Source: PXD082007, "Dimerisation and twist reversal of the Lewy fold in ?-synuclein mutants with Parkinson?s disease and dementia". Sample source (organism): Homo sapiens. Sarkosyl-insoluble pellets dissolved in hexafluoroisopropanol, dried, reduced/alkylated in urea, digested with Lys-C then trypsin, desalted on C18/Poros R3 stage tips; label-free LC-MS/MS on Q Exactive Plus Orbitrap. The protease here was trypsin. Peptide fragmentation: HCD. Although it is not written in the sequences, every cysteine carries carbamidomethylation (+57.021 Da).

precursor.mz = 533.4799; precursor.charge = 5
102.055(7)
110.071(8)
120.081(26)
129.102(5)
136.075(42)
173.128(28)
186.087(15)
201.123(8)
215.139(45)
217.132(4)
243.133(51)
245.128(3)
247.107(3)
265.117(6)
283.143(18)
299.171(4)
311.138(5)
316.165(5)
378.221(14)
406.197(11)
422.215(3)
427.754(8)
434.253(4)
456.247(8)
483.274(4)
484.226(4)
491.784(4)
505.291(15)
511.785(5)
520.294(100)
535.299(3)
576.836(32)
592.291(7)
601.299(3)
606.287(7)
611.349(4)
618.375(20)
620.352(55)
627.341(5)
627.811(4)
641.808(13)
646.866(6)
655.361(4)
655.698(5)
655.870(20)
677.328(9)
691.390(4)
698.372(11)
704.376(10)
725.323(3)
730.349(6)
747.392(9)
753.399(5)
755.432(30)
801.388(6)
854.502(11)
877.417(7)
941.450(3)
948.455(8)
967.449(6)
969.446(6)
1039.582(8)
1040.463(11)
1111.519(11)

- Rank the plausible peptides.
  - LEYFEERPFAAASIGQVHLARMK (prob. 0.99)

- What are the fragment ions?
  102.055 [imm. E], 110.071 [imm. H], 120.081 [imm. F], 129.102 [y1-H2O], 136.075 [imm. Y], 173.128 [int(SI-CO)], 186.087 [int(GQ)], 201.123 [int(SI)], 215.139 [a2], 217.132 [int(PF-CO)], 243.133 [b2], 245.128 [int(PF)], 283.143 [int(YF-CO)], 299.171 [int(IGQ)], 311.138 [int(YF)], 316.165 [int(PFA)], 378.221 [y6^2], 406.197 [b3], 422.215 [int(GQVH)], 427.754 [y7^2], 434.253 [y3], 483.274 [y8-NH3^2], 484.226 [b7^2], 491.784 [y8^2], 505.291 [y4], 511.785 [y9-NH3^2], 520.294 [y9^2], 576.836 [y10^2], 606.287 [b9^2], 611.349 [y11-H2O^2], 618.375 [y5], 620.352 [y11^2], 641.808 [b10^2], 646.866 [y12-H2O^2], 655.870 [y12^2], 677.328 [b11^2], 691.390 [y13^2], 704.376 [y19^3], 753.399 [y20^3], 755.432 [y6], 854.502 [y7], 967.449 [b7], 1039.582 [y9]

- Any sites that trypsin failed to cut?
  It contains 1, located after R21.

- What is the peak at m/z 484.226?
  That peak, m/z 484.226, is b7^2: the first 7 residues (LEYFEER), charge 2+.